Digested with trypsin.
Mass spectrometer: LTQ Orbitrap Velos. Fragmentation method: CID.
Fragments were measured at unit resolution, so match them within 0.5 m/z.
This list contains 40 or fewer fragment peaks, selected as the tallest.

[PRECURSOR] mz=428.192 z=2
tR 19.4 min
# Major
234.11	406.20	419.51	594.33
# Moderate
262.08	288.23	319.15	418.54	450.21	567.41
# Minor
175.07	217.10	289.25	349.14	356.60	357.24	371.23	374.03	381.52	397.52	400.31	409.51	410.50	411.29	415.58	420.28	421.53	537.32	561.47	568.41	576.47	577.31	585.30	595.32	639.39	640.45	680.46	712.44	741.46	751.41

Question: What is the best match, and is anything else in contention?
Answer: NFGMGSSR [0.99]

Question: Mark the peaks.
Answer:
- 175.07: y1
- 234.11: a2
- 262.08: y2 or b2
- 319.15: b3
- 349.14: y3
- 371.23: y7^2
- 406.20: y4
- 419.51: parent-H2O^2
- 450.21: b4
- 537.32: y5
- 594.33: y6
- 595.32: y6 iso1

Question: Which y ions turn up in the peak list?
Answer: y1, y3, y4, y5, y6 and y7.

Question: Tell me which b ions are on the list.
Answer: b3 and b4.